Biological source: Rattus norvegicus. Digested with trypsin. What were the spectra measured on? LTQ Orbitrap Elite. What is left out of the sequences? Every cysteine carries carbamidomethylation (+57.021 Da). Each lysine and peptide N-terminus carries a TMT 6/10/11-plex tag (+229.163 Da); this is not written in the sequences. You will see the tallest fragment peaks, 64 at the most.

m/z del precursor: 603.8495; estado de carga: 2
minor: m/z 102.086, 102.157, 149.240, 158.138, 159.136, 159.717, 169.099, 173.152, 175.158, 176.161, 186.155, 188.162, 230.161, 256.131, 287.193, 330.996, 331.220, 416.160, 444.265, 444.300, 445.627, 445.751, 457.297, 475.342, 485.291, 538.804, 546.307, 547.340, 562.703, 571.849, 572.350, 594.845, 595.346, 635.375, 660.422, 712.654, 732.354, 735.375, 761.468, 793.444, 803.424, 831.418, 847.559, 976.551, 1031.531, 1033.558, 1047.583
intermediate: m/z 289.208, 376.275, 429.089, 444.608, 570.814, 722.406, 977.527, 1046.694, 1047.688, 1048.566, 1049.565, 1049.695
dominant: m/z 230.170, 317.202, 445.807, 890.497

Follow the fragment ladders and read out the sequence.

The precursor's neutral mass is 1205.684 Da, given m/z 603.8495 and charge 2+.

The y ladder begins at 19.018 (water plus a proton) and is read from the C-terminus:
y1 376.275: +357.257 = K(+229.16)
y2 475.342: +99.067 = V
y3 635.375: +160.033 = C(+57.02)
y4 722.406: +87.031 = S
y5 793.444: +71.038 = A
y6 890.497: +97.053 = P
From the final y ion to the full peptide (MH+): 316.19 = S with the terminal +229.16

b ions: N-terminus first, starting mass one proton (1.007):
b1 317.202: +316.195 = S with the terminal +229.16
b3 485.291: +168.089 = a gap that fits A + P (order open)
b5 732.354: +247.063 = a gap that fits C(+57.02) + S (order open)
b6 831.418: +99.064 = V
Difference between MH+ less water and the last b ion: 357.26 = K(+229.16)

Match: SPASCVK, calculated mass 1205.684 Da.

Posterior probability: 99%
Fragment assignments:
| m/z | ion |
|---|---|
| 230.17 | tag ion |
| 256.13 | PAS internal |
| 289.21 | a1 |
| 317.20 | b1 |
| 376.28 | y1 |
| 416.16 | PASC internal |
| 445.75 | y6++ |
| 457.30 | a3 |
| 475.34 | y2 |
| 485.29 | b3 |
| 594.85 | p-H2O++ |
| 595.35 | p-H2O++ M+1 |
| 635.38 | y3 |
| 722.41 | y4 |
| 732.35 | b5 |
| 793.44 | y5 |
| 803.42 | a6 |
| 831.42 | b6 |
| 890.50 | y6 |